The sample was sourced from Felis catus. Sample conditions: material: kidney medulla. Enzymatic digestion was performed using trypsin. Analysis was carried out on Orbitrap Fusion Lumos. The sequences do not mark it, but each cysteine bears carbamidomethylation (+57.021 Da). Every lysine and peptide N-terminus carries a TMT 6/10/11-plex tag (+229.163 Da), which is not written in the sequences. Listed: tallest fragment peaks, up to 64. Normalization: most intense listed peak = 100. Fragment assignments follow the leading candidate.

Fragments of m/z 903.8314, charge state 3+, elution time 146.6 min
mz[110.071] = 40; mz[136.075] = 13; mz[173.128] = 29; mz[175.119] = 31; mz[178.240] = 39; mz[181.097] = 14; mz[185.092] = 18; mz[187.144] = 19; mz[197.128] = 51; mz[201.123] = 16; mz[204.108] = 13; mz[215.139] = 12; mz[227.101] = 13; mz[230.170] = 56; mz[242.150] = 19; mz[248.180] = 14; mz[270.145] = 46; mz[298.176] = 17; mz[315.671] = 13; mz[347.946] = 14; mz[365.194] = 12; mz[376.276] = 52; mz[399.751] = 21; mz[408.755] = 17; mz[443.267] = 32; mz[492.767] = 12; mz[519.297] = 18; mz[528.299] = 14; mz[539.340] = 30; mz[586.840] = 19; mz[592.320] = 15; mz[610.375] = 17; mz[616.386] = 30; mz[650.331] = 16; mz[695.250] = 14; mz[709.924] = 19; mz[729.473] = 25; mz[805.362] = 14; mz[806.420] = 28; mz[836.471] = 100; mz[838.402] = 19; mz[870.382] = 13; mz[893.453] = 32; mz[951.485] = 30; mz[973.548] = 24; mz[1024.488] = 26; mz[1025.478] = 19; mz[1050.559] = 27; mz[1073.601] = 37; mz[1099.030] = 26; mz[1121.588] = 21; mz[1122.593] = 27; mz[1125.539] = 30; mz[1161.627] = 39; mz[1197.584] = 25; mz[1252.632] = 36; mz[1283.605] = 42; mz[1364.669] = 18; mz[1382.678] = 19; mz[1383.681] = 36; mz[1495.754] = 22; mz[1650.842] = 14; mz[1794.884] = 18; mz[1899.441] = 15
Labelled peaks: y1 at 376.28, y2 at 539.34, y3 at 610.38, y5 at 836.47, y8 at 1161.63, b4 at 616.39, b5 at 729.47, b9-H2O at 1073.60, imm. Y at 136.08, cleaved tag at 230.17
Possible sequences:
* SLSVLSSSTVIMNPDIPEAYK [90%]
Intensity explained: 25%
Bonds covered: 7 of 20
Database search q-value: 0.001
Protein match: Replication protein A subunit (RPA1, A0ABI8AJ31)
Protein positions: 391-411
Order taken from the database: S1-V4, S6-N13, P14-I16, P17-E18